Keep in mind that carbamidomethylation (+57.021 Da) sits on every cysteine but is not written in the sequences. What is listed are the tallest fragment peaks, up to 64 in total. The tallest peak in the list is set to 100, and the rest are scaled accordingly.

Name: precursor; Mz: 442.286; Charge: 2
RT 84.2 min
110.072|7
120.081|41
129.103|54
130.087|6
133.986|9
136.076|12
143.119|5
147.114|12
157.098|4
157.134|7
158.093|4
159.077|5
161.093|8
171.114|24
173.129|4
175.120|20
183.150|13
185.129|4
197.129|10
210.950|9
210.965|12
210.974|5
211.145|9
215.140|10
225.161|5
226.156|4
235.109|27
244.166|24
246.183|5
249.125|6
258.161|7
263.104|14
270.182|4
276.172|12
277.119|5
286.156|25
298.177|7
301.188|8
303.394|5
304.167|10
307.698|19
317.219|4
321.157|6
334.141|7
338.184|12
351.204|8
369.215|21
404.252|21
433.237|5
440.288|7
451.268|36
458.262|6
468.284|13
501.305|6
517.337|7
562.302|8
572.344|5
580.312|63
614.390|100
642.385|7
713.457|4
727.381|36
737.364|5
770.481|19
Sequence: LGVPISAVK
Match confidence: very high
Chemical formula: C41H74N10O11
Calculated monoisotopic mass: 882.5539 Da
Matched intensity: 37%
Protein: Malate dehydrogenase (Mdh1, Q8MQS7)
Position in protein: 171-179
Identified fragments: y1 +K (147.114), y2 +V (246.183), y3 +A (317.219), y4 +S (404.252), y5 +I (517.337), y6 +P (614.390), y6 2+ (307.698), y7 +V (713.457), y8 +G (770.481), b2 +LG (171.114), b3 +V (270.182), y1-H2O (129.103), y1-NH3 (130.087), a2 (143.119), PIS internal (298.177), PISA internal (369.215), PISAV internal (468.284)

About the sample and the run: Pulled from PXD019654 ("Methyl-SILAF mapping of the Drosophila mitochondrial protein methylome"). Origin (species): Drosophila melanogaster. Protease for the digest: trypsin. Fragment ions were generated by HCD.